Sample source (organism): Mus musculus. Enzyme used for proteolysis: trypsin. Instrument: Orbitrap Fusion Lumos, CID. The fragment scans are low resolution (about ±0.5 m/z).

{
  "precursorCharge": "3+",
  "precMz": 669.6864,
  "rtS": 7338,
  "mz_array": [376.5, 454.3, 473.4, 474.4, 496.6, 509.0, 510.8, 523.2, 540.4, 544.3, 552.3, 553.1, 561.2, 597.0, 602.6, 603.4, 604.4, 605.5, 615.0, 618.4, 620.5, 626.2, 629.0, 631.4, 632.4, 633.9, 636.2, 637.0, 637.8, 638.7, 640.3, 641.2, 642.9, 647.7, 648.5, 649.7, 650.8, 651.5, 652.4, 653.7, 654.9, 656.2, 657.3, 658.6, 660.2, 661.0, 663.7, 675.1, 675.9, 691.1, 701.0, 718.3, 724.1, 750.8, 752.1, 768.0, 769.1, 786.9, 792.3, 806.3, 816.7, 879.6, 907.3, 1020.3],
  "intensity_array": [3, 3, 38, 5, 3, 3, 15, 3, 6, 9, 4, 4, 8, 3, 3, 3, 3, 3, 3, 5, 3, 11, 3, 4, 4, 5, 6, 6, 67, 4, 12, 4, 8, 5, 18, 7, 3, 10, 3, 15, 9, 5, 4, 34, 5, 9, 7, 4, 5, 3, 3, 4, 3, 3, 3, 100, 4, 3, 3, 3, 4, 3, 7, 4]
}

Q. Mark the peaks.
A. 473.4: y2, 474.4: y2 isotope, 510.8: b7++, 544.3: y3, 561.2: b8++, 640.3: y4-H2O, 641.2: y4-H2O isotope, 658.6: y4, 768.0: b12++, 792.3: b5, 907.3: b6

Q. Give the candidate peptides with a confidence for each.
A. [+229.1629]-SESQMDITDINAPK[+229.1629]
Match probability: 99%

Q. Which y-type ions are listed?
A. y2, y3 and y4.

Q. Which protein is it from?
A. Neprilysin (Mme, Q61391), residues 4 to 17.